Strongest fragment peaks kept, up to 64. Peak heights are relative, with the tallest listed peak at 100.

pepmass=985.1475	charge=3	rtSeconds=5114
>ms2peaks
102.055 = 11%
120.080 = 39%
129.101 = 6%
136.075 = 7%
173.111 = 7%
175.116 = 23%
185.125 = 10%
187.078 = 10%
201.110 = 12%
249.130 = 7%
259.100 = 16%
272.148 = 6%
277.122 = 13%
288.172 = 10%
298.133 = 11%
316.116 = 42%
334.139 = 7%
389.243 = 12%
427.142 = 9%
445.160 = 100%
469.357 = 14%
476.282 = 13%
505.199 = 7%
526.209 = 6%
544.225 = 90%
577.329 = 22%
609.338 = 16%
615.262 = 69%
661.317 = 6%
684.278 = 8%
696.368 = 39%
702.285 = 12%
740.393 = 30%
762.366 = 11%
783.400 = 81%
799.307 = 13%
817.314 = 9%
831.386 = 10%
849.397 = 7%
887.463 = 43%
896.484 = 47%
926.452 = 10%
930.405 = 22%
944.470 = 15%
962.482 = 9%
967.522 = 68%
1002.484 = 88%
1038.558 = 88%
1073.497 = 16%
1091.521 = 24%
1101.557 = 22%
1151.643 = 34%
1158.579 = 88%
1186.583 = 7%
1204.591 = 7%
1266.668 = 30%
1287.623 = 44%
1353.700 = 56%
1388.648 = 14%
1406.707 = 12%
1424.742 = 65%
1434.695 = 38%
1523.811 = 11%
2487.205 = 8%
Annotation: 175.116 = y1+ | 389.243 = y3+ | 476.282 = y4+ | 577.329 = y5+ | 740.393 = y6+ | 887.463 = y7+ | 1002.484 = y8+ | 1101.557 = y9+ | 1158.579 = y10+ | 1287.623 = y11+ | 1434.695 = y12+ | 661.317 = b7+ | 762.366 = b8+ | 849.397 = b9+ | 962.482 = b10+ | 1091.521 = b11+ | 1204.591 = b12+ | 831.386 = b9-H2O+ | 944.470 = b10-H2O+ | 1073.497 = b11-H2O+ | 1186.583 = b12-H2O+ | 1388.648 = b14-H2O+ | 334.139 = int FEG | 102.055 = imm E | 120.080 = imm F | 136.075 = imm Y
Interpretation: ALSSSSQTSIEIDSLFEGVDFYTSITR 0.99
Modified residues: none
Monoisotopic mass: 2952.4240 Da
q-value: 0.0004
Order not shown by the fragments: A1-Q7, D13-L15, I25-T26

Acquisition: Protease used: trypsin.